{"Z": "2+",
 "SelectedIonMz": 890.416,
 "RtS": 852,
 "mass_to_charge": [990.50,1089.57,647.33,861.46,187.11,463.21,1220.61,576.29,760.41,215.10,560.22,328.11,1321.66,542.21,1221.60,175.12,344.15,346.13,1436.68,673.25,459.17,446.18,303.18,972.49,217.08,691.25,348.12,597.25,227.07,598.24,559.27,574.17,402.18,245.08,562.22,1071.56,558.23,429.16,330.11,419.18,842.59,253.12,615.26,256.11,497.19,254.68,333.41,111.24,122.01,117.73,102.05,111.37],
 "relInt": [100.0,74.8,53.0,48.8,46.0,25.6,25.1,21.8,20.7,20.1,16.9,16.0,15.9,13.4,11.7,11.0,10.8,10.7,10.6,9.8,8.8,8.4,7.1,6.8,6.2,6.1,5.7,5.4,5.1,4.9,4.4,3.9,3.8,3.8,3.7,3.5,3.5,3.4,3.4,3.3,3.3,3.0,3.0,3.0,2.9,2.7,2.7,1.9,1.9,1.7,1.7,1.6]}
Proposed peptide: DVEDTMVETIALC(cam)QR
ID confidence: very strong, 99%
Theoretical neutral mass: 1778.8179 Da
Matched intensity: 90%
Bond coverage: 13 of 14
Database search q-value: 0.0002
Peak annotations: 175.12 y1, 187.11 a2, 215.10 b2, 217.08 int. DT, 227.07 int. ED-H2O, 245.08 int. ED, 303.18 y2, 328.11 int. EDT-H2O, 330.11 int. DTM-H2O, 344.15 b3, 346.13 int. EDT, 348.12 int. DTM, 402.18 int. LC(cam)Q, 446.18 y3-NH3, 459.17 b4, 463.21 y3, 542.21 b5-H2O, 559.27 y4-NH3, 560.22 b5, 576.29 y4, 647.33 y5, 673.25 b6-H2O, 691.25 b6, 760.41 y6, 861.46 y7, 972.49 y8-H2O, 990.50 y8, 1071.56 y9-H2O, 1089.57 y9, 1220.61 y10, 1321.66 y11, 1436.68 y12

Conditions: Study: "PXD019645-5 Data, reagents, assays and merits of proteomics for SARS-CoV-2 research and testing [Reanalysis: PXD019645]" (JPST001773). The enzyme used for digestion was trypsin. Source instrument: Orbitrap Fusion Lumos.